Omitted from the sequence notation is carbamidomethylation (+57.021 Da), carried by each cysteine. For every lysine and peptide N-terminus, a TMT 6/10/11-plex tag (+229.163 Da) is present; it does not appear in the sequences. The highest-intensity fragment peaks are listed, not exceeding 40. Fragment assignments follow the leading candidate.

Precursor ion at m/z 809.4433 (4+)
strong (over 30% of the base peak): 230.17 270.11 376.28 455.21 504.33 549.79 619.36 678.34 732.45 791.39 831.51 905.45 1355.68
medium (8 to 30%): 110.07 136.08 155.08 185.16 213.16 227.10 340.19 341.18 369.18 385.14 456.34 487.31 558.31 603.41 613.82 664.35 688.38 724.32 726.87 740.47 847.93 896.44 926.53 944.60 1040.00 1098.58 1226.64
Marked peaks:
| m/z | ion |
|---|---|
| 110.07 | immonium H |
| 155.08 | internal PG |
| 185.16 | internal VI-CO |
| 213.16 | internal VI |
| 227.10 | internal EP |
| 230.17 | intact tag |
| 270.11 | internal DPG |
| 340.19 | internal PEL |
| 369.18 | internal PGDV |
| 376.28 | y1 |
| 385.14 | internal DPGD |
| 455.21 | internal PELD |
| 456.34 | b2 |
| 487.31 | y2-NH3 |
| 504.33 | y2 |
| 549.79 | b8²⁺ |
| 603.41 | b3 |
| 613.82 | b9²⁺ |
| 619.36 | y3 |
| 678.34 | b10²⁺ |
| 726.87 | b11²⁺ |
| 732.45 | y4 |
| 740.47 | b4 |
| 791.39 | b12²⁺ |
| 831.51 | y5 |
| 847.93 | b13²⁺ |
| 896.44 | b14-H2O²⁺ |
| 905.45 | b14²⁺ |
| 926.53 | b6 |
| 944.60 | y6 |
| 1040.00 | b17²⁺ |
| 1098.58 | b8 |
| 1226.64 | b9 |
| 1355.68 | b10 |
Peptide matches: {"ILFHGEGDQEPELDPGDVIIVLDQK": 0.99}
Mods: only the fixed ones
Elemental formula: C140[13C]8H234N32[15N]2O46
Calculated mass: 3233.7226 Da
Source protein: DnaJ homolog subfamily A member 4 (Dnaja4, Q9JMC3)
Precursor neutral mass: 3233.744 Da
Stretches of unproven order: I1-L2, G5-E6, G7-D8, P15-D17, V18-I19

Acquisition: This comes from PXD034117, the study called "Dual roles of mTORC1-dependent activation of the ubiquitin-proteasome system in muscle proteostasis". Sample from Mus musculus. The sample: material: skeletal muscle. Proteins were digested with trypsin. Measured on Q Exactive HF.